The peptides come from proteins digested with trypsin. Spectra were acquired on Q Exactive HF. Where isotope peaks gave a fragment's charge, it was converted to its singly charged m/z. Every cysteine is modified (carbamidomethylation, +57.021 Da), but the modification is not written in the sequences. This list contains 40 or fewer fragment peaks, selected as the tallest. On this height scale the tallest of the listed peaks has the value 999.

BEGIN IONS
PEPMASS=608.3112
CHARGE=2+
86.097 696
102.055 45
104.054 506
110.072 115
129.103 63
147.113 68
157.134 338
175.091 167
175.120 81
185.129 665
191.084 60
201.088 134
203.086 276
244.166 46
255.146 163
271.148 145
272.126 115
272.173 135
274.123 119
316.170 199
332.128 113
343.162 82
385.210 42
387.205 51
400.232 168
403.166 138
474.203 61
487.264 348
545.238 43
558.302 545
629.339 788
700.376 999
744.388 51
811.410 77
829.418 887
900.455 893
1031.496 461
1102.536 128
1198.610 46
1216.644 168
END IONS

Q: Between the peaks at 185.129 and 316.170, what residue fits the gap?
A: It works out to 131.041, which fits methionine (M) (residue mass 131.040).

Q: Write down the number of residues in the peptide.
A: 13 residues long.

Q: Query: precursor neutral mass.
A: The expression (m/z − 1.00728) × 2 evaluates to 1214.608 Da.

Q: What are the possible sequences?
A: IAMAEAAASGAPR
Probability correct: 0.99

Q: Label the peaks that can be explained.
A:
m/z 86.10: imm L/I
m/z 102.06: imm E
m/z 104.05: imm M
m/z 157.13: a2
m/z 175.09: AM-CO internal
m/z 175.12: y1
m/z 185.13: b2
m/z 201.09: AE internal
m/z 203.09: AM internal
m/z 255.15: y2-NH3
m/z 272.13: AEA internal
m/z 272.17: y2
m/z 274.12: AMA internal
m/z 316.17: b3
m/z 332.13: MAE internal
m/z 343.16: AEAA internal
m/z 387.21: b4
m/z 400.23: y4
m/z 403.17: AMAE internal
m/z 487.26: y5
m/z 558.30: y6
m/z 629.34: y7
m/z 700.38: y8
m/z 811.41: y9-H2O
m/z 829.42: y9
m/z 900.46: y10
m/z 1031.50: y11
m/z 1102.54: y12

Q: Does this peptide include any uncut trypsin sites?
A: None present.

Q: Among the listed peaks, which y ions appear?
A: y1, y2, y4, y5, y6, y7, y8, y9, y10, y11 and y12.